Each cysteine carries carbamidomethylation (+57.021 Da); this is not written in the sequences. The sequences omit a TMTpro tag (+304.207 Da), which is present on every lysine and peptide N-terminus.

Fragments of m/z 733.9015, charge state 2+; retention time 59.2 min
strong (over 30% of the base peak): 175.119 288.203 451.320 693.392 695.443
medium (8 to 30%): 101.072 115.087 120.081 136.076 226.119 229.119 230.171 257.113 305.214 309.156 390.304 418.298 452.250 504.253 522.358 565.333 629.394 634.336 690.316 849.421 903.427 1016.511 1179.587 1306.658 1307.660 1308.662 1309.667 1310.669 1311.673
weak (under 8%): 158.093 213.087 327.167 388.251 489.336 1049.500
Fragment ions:
175.12: y1
288.20: y2
849.42: y8
1049.50: y10
418.30: b1
489.34: b2
1179.59: b9
158.09: y1-NH3
390.30: a1
120.08: imm F
305.21: intact tag
First choice: LAEGFNGADLR
Match confidence: 99%
Competing matches: none
Modified residues: only the fixed ones
Monoisotopic mass: 1465.7850 Da
Mass error: +2.4 ppm
Share of listed intensity explained: 35%
Precursor neutral mass: 1465.788 Da
Residues whose order the peaks leave open: G4-D9

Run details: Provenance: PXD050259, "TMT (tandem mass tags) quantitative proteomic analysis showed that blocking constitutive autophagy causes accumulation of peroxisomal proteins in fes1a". Derived from Arabidopsis thaliana. Sample details: material: seedlings; medium: MS solid medium. The protease used was trypsin. The fragmentation method was HCD, and the measurements were made on Q Exactive HF.